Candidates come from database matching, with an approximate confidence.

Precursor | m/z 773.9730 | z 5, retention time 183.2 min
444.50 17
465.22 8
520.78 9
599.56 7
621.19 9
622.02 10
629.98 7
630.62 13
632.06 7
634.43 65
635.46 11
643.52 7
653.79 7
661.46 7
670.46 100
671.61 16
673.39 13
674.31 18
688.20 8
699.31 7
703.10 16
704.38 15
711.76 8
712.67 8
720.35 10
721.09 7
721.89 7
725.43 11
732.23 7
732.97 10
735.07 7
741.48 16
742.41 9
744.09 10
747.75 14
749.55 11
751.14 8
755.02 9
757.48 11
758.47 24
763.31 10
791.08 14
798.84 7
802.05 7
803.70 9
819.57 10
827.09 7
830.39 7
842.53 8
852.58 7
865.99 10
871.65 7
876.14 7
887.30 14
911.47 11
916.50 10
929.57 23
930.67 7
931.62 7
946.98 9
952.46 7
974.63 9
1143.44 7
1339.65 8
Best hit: (tmt)-VGLVEDSPSTAGDGDDSPVVSLTVPSTS(ph)PPSSSGLSR (confidence 0.30); alternatively (tmt)-VGLVEDSPSTAGDGDDSPVVSLTVPS(ph)TSPPSSSGLSR (confidence 0.15); alternatively (tmt)-VGLVEDSPSTAGDGDDSPVVSLTVPST(ph)SPPSSSGLSR (confidence 0.10); alternatively another sequence or form (confidence 0.45)
Measured neutral mass: 3864.829 Da
Peak labels (top candidate):
444.50  y9++
622.02  y12++
634.43  b11-H2O++
670.46  y13++
827.09  y16++
842.53  b6
887.30  y9
929.57  b7
930.67  b7 M+1
1339.65  y13

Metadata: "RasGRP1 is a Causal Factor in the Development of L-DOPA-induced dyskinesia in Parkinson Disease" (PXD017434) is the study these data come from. This one is from Mus musculus. Sample conditions: material: striatum; treatment: L-DOPA; extract: phosphopeptide enrichment (Fe-NTA). Protease for the digest: trypsin. Spectra from Orbitrap Fusion, fragmentation method CID. Low-resolution MS/MS; allow 0.5 m/z on fragment masses.